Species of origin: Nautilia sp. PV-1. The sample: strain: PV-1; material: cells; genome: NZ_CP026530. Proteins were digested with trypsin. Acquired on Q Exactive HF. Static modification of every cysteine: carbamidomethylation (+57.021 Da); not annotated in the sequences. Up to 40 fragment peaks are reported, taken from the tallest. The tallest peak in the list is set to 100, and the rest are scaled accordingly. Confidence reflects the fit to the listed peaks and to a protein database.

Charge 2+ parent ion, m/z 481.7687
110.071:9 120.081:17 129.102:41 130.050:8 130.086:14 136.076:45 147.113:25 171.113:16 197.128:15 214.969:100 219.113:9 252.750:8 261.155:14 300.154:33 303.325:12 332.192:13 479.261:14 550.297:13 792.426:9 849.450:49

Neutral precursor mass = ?
A neutral mass of 961.523 Da follows from (m/z − 1.00728) × 2.

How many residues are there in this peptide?
Residue count: 9.

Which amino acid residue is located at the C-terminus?
That is lysine (K).

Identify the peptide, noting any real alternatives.
IGEIAFANK
Chance of being right: 0.99

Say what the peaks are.
120.081 immonium F
129.102 y1-H2O
130.086 y1-NH3
147.113 y1
171.113 b2
219.113 int AF
261.155 y2
300.154 b3
332.192 y3
479.261 y4
550.297 y5
792.426 y7
849.450 y8